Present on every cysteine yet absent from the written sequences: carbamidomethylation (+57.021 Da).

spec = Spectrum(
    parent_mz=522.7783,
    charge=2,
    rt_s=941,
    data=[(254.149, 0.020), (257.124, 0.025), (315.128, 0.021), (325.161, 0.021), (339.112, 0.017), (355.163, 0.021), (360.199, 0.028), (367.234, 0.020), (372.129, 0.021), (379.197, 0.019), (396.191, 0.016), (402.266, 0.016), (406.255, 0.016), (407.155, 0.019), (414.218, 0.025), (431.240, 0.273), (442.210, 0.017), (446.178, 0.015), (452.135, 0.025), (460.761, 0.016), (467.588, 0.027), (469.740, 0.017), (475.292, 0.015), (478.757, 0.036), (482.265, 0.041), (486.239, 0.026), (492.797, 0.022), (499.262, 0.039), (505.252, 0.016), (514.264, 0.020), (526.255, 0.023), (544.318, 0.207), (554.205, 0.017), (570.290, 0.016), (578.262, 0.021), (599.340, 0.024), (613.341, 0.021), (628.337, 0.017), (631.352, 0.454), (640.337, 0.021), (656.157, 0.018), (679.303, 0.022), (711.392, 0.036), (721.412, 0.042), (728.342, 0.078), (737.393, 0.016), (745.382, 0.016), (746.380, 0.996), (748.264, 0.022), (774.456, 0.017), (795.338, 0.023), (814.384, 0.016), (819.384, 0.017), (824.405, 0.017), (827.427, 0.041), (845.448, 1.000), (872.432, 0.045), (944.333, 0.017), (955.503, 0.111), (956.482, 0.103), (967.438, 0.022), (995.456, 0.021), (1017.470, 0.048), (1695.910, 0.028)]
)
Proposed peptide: AQVDSIAQGR, secure, 99%
Mods: none; Calculated monoisotopic mass: 1043.5360 Da; Mass error: +5.8 ppm; Share of listed intensity explained: 73%; Specificity: one end was not made by the enzyme
Peak annotations:
m/z 845.45: y8
m/z 746.38: y7
m/z 631.35: y6
m/z 431.24: y4
m/z 544.32: y5
m/z 955.50: y9-H2O
m/z 956.48: y9-NH3
m/z 360.20: y3
m/z 414.22: y8-H2O++
m/z 257.12: int AQG
m/z 613.34: y6-H2O
m/z 514.26: prec-NH3++
m/z 396.19: b4-H2O

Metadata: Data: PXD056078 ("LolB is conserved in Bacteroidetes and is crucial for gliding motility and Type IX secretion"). Species: Flavobacterium johnsoniae. The proteins underwent trypsin digestion. Instrument = timsTOF Pro.